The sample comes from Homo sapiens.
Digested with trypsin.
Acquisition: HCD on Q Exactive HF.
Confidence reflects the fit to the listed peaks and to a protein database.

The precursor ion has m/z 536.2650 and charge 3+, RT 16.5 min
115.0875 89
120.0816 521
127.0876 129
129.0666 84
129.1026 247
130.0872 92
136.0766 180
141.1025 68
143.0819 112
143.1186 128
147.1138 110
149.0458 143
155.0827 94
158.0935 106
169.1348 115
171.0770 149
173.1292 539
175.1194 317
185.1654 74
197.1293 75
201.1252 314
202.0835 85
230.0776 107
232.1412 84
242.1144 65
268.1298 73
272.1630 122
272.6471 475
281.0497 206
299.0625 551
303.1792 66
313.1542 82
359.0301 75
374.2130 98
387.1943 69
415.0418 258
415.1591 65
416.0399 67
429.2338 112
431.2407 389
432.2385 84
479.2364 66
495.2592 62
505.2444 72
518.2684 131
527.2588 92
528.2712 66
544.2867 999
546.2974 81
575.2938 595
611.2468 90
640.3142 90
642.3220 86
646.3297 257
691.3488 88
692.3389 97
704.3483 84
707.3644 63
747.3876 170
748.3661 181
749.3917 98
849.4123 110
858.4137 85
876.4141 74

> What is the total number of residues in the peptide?
17 residues long.

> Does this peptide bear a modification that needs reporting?
No, none to report.

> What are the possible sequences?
{"SLAASTAEETAGSAQGR": "99%"}

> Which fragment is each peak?
158.0935 (y1-17); 173.1292 (a2); 175.1194 (y1); 201.1252 (b2); 232.1412 (y2); 272.1630 (b3); 431.2407 (y4); 518.2684 (y5); 575.2938 (y6); 646.3297 (y7); 747.3876 (y8); 858.4137 (y9-18); 876.4141 (y9)